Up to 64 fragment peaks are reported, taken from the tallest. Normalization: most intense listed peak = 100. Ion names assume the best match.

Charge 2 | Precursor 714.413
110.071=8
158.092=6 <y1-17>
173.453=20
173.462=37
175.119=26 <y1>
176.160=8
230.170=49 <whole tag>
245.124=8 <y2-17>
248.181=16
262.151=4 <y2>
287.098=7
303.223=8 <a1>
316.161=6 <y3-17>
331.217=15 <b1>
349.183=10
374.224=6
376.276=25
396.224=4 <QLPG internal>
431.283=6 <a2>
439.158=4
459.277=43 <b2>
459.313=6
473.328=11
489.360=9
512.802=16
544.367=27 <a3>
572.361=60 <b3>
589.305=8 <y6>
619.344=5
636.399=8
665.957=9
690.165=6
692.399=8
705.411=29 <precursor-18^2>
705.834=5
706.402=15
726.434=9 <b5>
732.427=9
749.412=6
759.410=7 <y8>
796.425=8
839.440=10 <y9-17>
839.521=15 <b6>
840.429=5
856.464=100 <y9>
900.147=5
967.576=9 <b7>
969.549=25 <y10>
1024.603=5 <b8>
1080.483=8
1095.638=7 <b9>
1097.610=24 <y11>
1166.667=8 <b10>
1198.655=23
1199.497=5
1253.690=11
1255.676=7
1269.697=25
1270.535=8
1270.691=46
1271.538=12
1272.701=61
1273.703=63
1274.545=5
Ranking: {"[+229.1629]-TQLPGIQGAASR": "99%"}
PTMs: a TMT 6/10/11-plex tag on the N-terminus
Molecular formula: C58[13C]4H107N18[15N]O19
Monoisotopic mass: 1426.8095 Da
Share of listed intensity explained: 49%
Cleavages seen: 11 of 11
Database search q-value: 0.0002
Source protein: Uncharacterized protein C19orf18 (C19orf18, Q8NEA5)

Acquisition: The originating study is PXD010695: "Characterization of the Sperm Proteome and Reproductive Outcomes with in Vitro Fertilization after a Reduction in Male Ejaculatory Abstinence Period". The sample analysed here came from Homo sapiens. Experimental condition: material: sperm from semen; clinical group: normal. Proteolytic enzyme: trypsin. These are HCD spectra acquired on Orbitrap Fusion.